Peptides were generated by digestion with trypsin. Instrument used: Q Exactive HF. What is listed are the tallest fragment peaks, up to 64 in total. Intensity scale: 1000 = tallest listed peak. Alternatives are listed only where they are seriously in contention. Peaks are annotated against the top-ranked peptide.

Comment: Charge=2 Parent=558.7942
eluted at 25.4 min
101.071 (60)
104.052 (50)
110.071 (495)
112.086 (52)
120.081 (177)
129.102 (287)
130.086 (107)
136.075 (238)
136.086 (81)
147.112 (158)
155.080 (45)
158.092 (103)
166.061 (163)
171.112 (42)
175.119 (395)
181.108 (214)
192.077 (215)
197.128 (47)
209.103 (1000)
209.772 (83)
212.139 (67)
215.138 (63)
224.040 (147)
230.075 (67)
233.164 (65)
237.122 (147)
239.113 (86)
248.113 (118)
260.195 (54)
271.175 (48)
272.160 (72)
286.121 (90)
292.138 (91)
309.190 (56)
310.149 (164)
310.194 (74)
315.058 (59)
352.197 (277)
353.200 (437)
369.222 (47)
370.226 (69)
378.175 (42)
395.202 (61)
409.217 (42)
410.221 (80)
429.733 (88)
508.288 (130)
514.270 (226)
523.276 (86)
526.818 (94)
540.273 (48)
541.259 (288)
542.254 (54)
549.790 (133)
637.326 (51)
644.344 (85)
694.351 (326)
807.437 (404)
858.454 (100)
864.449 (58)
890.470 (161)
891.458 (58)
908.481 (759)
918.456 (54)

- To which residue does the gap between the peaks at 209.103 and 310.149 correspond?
  Gap: 101.046 | Match: threonine (T) | Residue mass: 101.048

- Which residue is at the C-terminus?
  Residue: arginine (R).

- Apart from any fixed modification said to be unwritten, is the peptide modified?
  Nope.

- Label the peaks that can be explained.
  y1 +R (175.119); y3 +GY (395.202); y4 +I (508.288); y5 +E (637.326); y6 +G (694.351); y7 +L (807.437); y8 +T (908.481); y9²⁺ +H (523.276); b2 +AH (209.103); b3 +T (310.149); y1-NH3 (158.092); y3-NH3 (378.175); y8-H2O (890.470); y8-NH3 (891.458); y9-H2O²⁺ (514.270); b3-H2O (292.138); a2 (181.108); p-H2O²⁺ (549.790); internal LG (171.112); internal TL-H2O (197.128); internal TL (215.138); internal HT (239.113); internal TLG (272.160); internal HTL (352.197); internal HTLG (409.217); immonium H (110.071); immonium R-NH3 (112.086); immonium Y (136.075)

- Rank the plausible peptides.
  AHTLGEIGYR
Estimated probability: 99%
Close rivals: none found